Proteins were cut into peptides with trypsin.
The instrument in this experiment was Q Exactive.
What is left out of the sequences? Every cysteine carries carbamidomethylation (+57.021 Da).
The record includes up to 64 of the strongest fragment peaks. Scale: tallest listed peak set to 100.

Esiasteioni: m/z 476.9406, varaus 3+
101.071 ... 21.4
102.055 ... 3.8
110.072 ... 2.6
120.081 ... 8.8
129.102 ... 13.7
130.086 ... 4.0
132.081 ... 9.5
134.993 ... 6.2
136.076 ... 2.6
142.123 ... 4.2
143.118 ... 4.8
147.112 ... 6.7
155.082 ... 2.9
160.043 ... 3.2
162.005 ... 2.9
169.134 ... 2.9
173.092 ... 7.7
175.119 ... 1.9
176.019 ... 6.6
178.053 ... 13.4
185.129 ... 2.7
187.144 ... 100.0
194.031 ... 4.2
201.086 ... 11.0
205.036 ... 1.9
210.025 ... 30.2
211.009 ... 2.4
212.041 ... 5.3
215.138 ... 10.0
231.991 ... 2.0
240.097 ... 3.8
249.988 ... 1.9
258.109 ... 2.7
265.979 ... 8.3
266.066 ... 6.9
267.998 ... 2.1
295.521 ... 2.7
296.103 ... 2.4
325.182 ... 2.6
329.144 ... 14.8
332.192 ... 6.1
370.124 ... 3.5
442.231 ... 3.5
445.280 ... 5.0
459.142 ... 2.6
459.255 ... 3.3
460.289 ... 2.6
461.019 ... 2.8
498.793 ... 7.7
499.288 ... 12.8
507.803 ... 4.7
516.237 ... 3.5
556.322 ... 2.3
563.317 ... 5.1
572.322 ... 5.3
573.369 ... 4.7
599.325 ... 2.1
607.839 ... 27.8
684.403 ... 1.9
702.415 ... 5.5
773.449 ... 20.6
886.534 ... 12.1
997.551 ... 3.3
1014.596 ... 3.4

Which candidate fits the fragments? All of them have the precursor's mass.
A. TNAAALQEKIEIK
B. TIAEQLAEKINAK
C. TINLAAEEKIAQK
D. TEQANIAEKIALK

B. For the b and y ions, the match counts are 1 for A, 12 for B, 3 for C and 1 for D.

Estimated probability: 0.99
Marked peaks:
147.112	y1
332.192	y3
445.280	y4
573.369	y5
702.415	y6
773.449	y7
886.534	y8
1014.596	y9
507.803	y9 2+
572.322	y10 2+
607.839	y11 2+
215.138	b2
129.102	y1-H2O
130.086	y1-NH3
684.403	y6-H2O
997.551	y9-NH3
498.793	y9-H2O 2+
499.288	y9-NH3 2+
563.317	y10-H2O 2+
599.325	y11-NH3 2+
187.144	a2
173.092	int(AE-CO)
185.129	int(IA)
201.086	int(AE)
240.097	int(EQ-H2O)
258.109	int(EQ)
329.144	int(AEQ)
442.231	int(IAEQ)
101.071	imm Q
102.055	imm E